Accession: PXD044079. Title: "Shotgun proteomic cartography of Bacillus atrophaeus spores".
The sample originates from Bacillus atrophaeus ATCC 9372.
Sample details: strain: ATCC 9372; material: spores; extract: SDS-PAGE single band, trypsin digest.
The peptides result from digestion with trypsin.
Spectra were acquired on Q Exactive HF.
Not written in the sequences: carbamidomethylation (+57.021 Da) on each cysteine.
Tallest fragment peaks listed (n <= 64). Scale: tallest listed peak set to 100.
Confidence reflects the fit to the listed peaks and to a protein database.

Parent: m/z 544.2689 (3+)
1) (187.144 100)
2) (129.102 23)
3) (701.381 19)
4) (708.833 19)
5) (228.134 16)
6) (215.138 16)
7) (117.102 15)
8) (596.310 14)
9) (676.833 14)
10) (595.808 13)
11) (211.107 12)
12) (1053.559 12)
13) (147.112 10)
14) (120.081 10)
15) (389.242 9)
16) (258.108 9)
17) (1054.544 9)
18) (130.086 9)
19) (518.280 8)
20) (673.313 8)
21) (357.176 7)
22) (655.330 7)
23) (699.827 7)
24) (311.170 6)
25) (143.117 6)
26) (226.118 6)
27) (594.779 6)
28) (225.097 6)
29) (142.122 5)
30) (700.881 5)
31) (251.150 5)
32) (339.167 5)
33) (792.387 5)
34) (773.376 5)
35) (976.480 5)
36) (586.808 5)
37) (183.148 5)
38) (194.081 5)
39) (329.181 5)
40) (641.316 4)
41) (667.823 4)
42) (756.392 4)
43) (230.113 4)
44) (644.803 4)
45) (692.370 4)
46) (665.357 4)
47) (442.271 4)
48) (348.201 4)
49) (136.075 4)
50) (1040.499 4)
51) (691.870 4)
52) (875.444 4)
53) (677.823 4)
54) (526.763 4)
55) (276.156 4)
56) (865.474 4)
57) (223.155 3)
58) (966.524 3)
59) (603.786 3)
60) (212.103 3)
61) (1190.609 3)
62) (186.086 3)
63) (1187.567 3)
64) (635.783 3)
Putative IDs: {"TIAGTFTM[Oxidation]HHELEK": 0.99}
Modifications: oxidation on M8 | Calculated mass: 1629.7821 Da | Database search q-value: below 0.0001 | Protein match: 8-amino-7-ketopelargonate synthase (BATR1942_06300, A0ABM5LWI7) | Position in protein: 78-91 | Taxon: Bacillus atrophaeus
Matched peaks: y1 +K at 147.112, y2 +E at 276.156, y3 +L at 389.242, y4 +E at 518.280, y5 +H at 655.330, y6 +H at 792.387, y8 +TM[Oxidation] at 1040.499, y9 +F at 1187.567, y10^2 +T at 644.803, y11^2 +G at 673.313, y12^2 +A at 708.833, b2 +TI at 215.138, b7 at 692.370, y1-18 at 129.102, y1-17 at 130.086, y8-64 at 976.480, y11-64^2 at 641.316, y12-64^2 at 676.833, y12-18^2 at 699.827, a2 at 187.144, internal AGT-18 at 212.103, internal AGT at 230.113, imm(F) at 120.081
Apparently also in the isolation window: VQPLHSTSLFENKK [z=3] - b2 at 228.134, y5 at 665.357, y7 at 865.474, y8 at 966.524, y9 at 1053.559, y10 at 1190.609